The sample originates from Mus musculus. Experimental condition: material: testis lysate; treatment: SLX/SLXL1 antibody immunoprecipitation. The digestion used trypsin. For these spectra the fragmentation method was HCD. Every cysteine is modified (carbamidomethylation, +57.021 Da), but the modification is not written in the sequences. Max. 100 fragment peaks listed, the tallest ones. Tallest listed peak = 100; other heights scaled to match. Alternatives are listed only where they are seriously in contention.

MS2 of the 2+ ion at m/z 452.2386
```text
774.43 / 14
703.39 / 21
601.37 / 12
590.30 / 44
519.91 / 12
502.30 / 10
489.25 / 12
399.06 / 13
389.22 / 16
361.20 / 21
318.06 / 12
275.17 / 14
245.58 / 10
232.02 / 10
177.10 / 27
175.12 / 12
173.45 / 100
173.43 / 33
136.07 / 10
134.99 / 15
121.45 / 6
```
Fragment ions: 175.12 y1 | 361.20 y2 | 489.25 y3 | 590.30 y4 | 703.39 y5 | 774.43 y6
Ranking:
1. EALTQWR - 99%
Mods: none; Monoisotopic mass: 902.4610 Da; Precursor mass error: +1.8 ppm; Source protein: Zinc finger B-box domain-containing protein 1 (Zbbx, Q0P5X5); Residues: 143-149; Organism: Mus musculus; Observed mass: 902.463 Da